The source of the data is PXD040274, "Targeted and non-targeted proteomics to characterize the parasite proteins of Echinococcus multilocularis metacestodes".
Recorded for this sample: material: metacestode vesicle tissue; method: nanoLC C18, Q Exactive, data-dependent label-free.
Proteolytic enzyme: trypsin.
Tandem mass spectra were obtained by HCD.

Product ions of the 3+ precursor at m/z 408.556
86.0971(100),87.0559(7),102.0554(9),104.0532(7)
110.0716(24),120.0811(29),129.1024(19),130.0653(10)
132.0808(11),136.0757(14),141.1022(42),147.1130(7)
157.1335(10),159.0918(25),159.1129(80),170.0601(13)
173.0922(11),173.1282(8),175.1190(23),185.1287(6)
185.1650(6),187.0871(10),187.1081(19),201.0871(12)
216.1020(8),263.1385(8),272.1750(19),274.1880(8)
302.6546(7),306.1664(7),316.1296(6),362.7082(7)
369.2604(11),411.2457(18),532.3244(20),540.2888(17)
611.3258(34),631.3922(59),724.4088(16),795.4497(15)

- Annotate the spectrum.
  y1+ 175.1190, y2+ 274.1880, y3+ 411.2457, y4+ 540.2888, y5+ 611.3258, y5++ 306.1664, y6+ 724.4088, y6++ 362.7082, y7+ 795.4497, a2+ 272.1750, internal AL-CO 157.1335, internal EA-CO 173.0922, internal AL 185.1287, internal EA 201.0871, internal WE 316.1296, imm(L/I) 86.0971, imm(E) 102.0554, imm(H) 110.0716, imm(W) 159.0918

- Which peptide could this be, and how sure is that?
  LWEALAEHVR (confident)

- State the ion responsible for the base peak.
  The ion observed at m/z 86.0971 is imm(L/I). It represents the immonium ion of leucine or isoleucine.

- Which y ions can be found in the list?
  y1, y2, y3, y4, y5, y6 and y7.

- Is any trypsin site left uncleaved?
  Zero.

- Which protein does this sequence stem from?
  Sodium/hydrogen exchanger (EmuJ_000062500, A0A087VX59), residues 633 to 642.